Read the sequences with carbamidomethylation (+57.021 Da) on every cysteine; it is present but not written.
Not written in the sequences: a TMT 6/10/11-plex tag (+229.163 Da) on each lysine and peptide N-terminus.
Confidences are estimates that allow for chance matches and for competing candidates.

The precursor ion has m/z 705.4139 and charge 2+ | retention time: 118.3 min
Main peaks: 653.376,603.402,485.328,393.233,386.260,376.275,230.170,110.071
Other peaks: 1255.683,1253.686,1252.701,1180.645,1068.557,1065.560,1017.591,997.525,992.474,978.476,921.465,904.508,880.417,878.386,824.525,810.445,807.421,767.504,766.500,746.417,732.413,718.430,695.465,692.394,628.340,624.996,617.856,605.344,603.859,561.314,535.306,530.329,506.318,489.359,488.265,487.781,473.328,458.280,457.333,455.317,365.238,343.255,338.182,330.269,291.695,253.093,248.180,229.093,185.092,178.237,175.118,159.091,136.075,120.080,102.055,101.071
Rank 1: YLWN[+0.9840]NIK
Confidence: very strong
Monoisotopic mass: 1408.8120 Da
Intensity explained: 36%
Cleavages seen: 6 of 6
Observed mass: 1408.813 Da
Order not shown by the fragments: none
Peak assignments:
y1 +K 376.28
y2 +I 489.36
y3 +N 603.40
y4 +N[+0.9840] 718.43
y5 +W 904.51
y6 +L 1017.59
b1 +Y 393.23
b2 +L 506.32
b3 +W 692.39
b4 +N[+0.9840] 807.42
b5 +N 921.47
a1 365.24
immonium Y 136.08
immonium W 159.09
intact tag 230.17

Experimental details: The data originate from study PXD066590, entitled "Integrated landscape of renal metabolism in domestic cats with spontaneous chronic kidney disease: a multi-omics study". Organism: Felis catus. Sample conditions: material: kidney cortex. enzyme=trypsin. Tandem mass spectra were obtained on Orbitrap Fusion Lumos.